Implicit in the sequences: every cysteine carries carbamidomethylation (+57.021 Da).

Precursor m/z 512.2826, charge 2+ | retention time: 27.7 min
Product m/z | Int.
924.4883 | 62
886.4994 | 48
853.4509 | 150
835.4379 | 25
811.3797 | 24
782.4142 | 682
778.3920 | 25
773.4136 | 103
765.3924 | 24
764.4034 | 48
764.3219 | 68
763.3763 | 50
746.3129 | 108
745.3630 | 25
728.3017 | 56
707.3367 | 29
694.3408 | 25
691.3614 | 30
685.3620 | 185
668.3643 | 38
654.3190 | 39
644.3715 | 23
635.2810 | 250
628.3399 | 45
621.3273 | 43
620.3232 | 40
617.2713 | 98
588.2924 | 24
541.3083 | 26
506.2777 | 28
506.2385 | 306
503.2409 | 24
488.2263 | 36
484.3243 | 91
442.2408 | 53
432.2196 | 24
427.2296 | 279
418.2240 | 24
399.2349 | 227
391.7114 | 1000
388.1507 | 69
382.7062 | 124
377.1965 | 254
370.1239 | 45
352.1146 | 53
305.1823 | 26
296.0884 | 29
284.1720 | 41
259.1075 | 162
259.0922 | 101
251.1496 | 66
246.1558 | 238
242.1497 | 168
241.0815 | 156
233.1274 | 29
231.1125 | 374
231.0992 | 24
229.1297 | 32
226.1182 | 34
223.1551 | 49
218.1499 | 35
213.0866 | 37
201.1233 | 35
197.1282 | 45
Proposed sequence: VAAPGSVSAHK
Conf.: 0.99
Other contenders: none in contention
Modified residues: none | Calculated monoisotopic mass: 1022.5509 Da | Mass error: -0.2 ppm | Intensity explained: 44% | Bonds covered: 8 of 10 | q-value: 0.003 | Protein match: Elongation factor Tu (CTHT_0065730, G0SGB5) | Position in protein: 338-348 | Taxon: Chaetomium thermophilum | Precursor neutral mass: 1022.551 Da | Termini: one end was not made by the enzyme | Stretches of unproven order: S8-A9, H10-K11
Identified fragments: y8 2+ 391.7114, y8 782.4142, y9 2+ 427.2296, y7 685.3620, b3 242.1497, y9 853.4509, y8-H2O 2+ 382.7062, y10 924.4883, y4 442.2408, y8-H2O 764.4034, y6 628.3399, y2 284.1720, int(APG) 226.1182, y5 541.3083, y9-H2O 835.4379, y8-NH3 765.3924, y9-H2O 2+ 418.2240

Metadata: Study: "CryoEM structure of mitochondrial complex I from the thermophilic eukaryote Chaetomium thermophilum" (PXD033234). The sample originates from Thermochaetoides thermophila. The sample: material: purified mitochondrial complex I. Digestion of the proteins employed trypsin. The instrument was Orbitrap Fusion Lumos, and the fragmentation method was HCD.